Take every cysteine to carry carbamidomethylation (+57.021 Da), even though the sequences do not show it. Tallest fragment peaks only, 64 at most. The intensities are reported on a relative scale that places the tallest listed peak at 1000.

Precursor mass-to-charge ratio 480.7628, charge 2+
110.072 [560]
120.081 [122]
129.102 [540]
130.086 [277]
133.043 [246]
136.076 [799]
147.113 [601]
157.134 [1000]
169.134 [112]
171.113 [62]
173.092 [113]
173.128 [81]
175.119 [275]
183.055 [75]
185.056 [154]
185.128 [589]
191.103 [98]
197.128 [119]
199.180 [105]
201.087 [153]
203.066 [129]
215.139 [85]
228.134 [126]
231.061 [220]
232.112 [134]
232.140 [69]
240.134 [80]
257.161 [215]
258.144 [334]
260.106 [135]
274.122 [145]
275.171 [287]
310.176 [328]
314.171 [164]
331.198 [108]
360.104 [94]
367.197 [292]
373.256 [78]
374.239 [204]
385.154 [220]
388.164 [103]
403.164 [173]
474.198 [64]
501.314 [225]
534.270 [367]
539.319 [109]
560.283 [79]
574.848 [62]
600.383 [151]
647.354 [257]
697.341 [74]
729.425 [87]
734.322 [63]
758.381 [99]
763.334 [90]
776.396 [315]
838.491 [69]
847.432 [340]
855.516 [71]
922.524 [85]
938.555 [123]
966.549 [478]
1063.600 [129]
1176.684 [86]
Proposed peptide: LAEICVQK (confident, 99%)
PTMs: only the fixed ones
Formula: C41H73N11O13S
Monoisotopic mass: 959.5110 Da
Precursor error: +0.0 ppm
Explained intensity: 48%
Cleavages seen: 7 of 7
Measured neutral mass: 959.511 Da
Order not fixed by the main ion series: none
Identified fragments: y1-18 129.102, y1-17 130.086, Imm-C(cam) 133.043, y1 147.113, a2 157.134, b2 185.128, y2-18 257.161, y2-17 258.144, y2 275.171, b3 314.171, y3 374.239, internal EIC-18 385.154, internal CVQ 388.164, internal EIC 403.164, internal AEIC 474.198, y4 534.270, y5 647.354, y6-18 758.381, y6 776.396, y7 847.432

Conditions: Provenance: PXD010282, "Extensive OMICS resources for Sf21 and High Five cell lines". Species in the dataset: Spodoptera frugiperda and Trichoplusia ni. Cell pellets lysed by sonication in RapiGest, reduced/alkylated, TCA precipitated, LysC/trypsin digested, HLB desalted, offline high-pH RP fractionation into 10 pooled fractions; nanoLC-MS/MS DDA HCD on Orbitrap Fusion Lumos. The sample: strain: Sf21; material: cells; extract: tryptic peptides, high pH reversed-phase prefractionated; method: MaxQuant Andromeda peak list, HCD FTMS. Peptides were produced with trypsin as the protease. These are deconvoluted peaks, so an ion of higher charge, the precursor included, can appear at its 1+ m/z.